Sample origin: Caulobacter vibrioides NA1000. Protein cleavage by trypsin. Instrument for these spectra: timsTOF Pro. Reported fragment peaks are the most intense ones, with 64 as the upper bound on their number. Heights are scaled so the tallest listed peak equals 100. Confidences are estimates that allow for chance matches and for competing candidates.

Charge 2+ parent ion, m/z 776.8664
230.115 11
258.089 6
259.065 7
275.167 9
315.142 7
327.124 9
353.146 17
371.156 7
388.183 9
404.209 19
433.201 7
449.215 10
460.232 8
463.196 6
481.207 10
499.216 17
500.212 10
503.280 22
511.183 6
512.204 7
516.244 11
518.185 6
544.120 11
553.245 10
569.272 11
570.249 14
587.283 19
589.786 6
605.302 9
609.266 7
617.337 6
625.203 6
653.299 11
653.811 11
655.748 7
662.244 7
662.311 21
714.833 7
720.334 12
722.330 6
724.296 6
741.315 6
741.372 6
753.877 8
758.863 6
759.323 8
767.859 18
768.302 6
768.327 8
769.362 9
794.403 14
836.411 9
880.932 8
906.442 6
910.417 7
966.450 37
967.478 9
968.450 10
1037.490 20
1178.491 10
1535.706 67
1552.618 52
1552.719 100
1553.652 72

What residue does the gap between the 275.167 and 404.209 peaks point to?
The observed gap, 129.042, agrees with the residue mass of glutamate (E), 129.043.

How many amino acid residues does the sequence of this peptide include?
The peptide has 15 residues.

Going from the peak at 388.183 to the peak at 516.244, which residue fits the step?
A residue mass of 128.059, that of glutamine (Q), matches the observed gap of 128.061.

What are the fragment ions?
230.115: b2, 275.167: y3, 371.156: b4-NH3, 388.183: b4, 404.209: y4, 499.216: b5-NH3, 503.280: y5, 516.244: b5, 569.272: b6-H2O, 570.249: b6-NH3, 587.283: b6, 653.299: y13-H2O^2, 662.311: y13^2, 741.315: b8-H2O, 759.323: b8, 767.859: precursor-H2O^2, 794.403: y7, 966.450: y9, 1037.490: y10, 1552.719: precursor

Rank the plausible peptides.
{"QTTGQAGDYQVEGAK": 0.99}

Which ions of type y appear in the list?
y3, y4, y5, y7, y9, y10 and y13.